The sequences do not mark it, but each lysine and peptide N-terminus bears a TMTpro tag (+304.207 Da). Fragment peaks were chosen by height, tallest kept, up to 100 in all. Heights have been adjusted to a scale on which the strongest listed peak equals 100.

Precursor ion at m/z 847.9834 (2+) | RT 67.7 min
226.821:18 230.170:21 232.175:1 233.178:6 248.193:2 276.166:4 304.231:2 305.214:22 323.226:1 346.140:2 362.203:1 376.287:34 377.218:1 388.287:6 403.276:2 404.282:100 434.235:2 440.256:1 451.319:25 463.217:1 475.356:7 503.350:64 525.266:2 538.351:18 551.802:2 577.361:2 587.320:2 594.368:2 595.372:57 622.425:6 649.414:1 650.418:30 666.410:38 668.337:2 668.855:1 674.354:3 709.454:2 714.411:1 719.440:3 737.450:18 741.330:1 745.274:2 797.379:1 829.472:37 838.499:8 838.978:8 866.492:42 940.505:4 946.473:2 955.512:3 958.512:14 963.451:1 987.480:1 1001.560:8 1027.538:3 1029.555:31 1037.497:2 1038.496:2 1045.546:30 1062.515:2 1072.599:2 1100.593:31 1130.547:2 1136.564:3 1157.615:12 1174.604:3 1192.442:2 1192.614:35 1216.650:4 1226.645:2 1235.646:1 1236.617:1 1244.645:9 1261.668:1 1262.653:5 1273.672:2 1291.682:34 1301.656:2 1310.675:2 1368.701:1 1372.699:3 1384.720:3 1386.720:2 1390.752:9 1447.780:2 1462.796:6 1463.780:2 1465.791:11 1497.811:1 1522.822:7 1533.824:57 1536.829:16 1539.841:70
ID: VVFSEYAGSK - 0.99
PTMs: only the fixed ones
Mass error: -0.8 ppm
Bond coverage: 9 of 9
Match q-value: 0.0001
Protein: Co-chaperonin GroES (groES, Q6MI28)
Organism: Bdellovibrio bacteriovorus
Neutral mass: 1693.952 Da
Peak assignments: 451.319 is y1, 538.351 is y2, 595.372 is y3, 666.410 is y4, 829.472 is y5, 958.512 is y6, 1045.546 is y7, 1192.614 is y8, 1291.682 is y9, 404.282 is b1, 503.350 is b2, 650.418 is b3, 737.450 is b4, 866.492 is b5, 1029.555 is b6, 1100.593 is b7, 1157.615 is b8, 1244.645 is b9, 577.361 is y3-H2O, 940.505 is y6-H2O, 1027.538 is y7-H2O, 1174.604 is y8-H2O, 1273.672 is y9-H2O, 719.440 is b4-H2O, 1226.645 is b9-H2O, 376.287 is a1, 475.356 is a2, 622.425 is a3, 709.454 is a4, 838.499 is a5, 1001.560 is a6, 1072.599 is a7, 1216.650 is a9, 838.978 is precursor-H2O(2+), 463.217 is internal-VFSE, 305.214 is whole tag

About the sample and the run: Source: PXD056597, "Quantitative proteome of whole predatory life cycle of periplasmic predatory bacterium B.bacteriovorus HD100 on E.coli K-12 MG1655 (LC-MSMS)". Sample from Bdellovibrio bacteriovorus HD100. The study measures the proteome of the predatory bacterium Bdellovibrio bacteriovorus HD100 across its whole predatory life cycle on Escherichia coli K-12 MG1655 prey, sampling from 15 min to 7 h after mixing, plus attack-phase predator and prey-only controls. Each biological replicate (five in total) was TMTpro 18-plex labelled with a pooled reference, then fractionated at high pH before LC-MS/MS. The sample: strain: HD100 and K-12 MG1655; material: cell pellet; genotype: wild type; medium: Ca/HEPES buffer. enzyme=trypsin. Tandem mass spectra were obtained on Orbitrap Fusion Lumos.